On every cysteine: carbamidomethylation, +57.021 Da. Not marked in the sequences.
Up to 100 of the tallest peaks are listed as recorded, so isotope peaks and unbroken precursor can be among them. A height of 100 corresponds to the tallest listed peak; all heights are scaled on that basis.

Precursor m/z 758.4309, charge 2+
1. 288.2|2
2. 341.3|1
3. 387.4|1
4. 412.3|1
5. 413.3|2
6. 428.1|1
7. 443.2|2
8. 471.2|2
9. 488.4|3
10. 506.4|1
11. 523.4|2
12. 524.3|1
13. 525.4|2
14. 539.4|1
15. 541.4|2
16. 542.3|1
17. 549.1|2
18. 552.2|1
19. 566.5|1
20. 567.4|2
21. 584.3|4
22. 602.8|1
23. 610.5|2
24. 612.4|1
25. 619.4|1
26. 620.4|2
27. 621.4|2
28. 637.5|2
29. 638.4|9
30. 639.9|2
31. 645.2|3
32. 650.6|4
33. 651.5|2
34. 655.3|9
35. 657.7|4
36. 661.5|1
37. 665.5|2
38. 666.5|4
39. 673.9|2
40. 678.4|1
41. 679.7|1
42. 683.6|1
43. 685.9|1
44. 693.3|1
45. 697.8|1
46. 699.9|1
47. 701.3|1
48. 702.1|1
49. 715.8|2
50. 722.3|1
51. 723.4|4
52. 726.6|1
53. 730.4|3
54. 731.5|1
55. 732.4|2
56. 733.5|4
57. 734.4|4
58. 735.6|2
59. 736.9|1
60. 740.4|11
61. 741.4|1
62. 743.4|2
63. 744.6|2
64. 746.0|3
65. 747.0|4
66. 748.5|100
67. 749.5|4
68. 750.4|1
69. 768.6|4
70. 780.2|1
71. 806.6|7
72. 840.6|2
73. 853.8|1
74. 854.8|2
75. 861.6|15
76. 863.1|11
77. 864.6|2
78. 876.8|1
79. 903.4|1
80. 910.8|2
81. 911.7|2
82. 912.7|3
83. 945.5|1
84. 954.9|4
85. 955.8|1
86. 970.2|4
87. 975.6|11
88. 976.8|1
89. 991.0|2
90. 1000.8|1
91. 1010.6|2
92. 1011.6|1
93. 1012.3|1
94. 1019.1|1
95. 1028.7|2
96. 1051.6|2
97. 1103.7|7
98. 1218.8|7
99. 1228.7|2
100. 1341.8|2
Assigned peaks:
- y_2 +LR, 288.2
- y_4 +TV, 488.4
- y_6 +PY, 748.5
- y_7 +I, 861.6
- y_8 +N, 975.6
- y_9 +Q, 1103.7
- y_10 +D, 1218.8
- y_11 2+ +I, 666.5
- b_4, 413.3
- b_6 +QN, 655.3
- b_7 +I, 768.6
- b_11, 1228.7
- b_5-H2O, 523.4
- b_6-H2O, 637.5
- b_6-NH3, 638.4
- y_8 iso1, 976.8
Top hit: LAIDQNIPYTVLR 0.50; or IAIDQNIPYTVLR 0.50

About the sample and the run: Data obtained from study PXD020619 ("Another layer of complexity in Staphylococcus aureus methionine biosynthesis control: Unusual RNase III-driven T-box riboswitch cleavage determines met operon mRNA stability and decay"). The analysed material came from Staphylococcus aureus subsp. aureus str. Newman. The proteins were cleaved with trypsin. Dissociation method: CID. Fragment m/z values are accurate only to about 0.5.